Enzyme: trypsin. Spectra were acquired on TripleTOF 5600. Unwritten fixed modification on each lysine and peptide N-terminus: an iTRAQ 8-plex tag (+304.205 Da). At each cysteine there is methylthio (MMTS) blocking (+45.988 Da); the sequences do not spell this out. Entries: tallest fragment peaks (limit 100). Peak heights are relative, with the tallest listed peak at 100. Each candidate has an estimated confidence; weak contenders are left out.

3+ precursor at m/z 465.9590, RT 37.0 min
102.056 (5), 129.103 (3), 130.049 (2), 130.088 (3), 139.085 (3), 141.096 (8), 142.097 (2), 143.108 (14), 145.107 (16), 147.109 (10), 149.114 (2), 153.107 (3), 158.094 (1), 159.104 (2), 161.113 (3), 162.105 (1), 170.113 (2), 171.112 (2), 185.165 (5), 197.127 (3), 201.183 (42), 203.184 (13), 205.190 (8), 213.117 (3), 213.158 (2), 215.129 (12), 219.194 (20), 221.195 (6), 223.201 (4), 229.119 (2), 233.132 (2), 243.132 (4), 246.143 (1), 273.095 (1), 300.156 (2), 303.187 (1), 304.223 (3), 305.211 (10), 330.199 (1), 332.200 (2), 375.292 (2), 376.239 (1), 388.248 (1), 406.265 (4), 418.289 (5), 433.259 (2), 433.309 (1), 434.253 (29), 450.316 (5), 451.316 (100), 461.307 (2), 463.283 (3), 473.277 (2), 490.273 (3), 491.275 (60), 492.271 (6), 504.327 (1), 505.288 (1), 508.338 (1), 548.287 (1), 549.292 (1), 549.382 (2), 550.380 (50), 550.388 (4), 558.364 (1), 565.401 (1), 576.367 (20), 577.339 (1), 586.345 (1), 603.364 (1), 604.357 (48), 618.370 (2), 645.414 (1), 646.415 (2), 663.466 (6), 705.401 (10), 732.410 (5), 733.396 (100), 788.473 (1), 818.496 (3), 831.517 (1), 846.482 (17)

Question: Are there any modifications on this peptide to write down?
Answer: No, none.

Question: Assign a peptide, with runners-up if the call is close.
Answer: EGLEIVK 99%

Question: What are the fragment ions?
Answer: 451.316 [y1], 550.388 [y2], 663.466 [y3], 434.253 [b1], 491.275 [b2], 604.357 [b3], 733.396 [b4], 846.482 [b5], 388.248 [y4-NH3²⁺], 586.345 [b3-H2O], 463.283 [a2], 576.367 [a3], 705.401 [a4], 171.112 [internal GL], 185.165 [internal IV-CO], 213.158 [internal IV], 243.132 [internal LE], 300.156 [internal GLE], 305.211 [tag ion]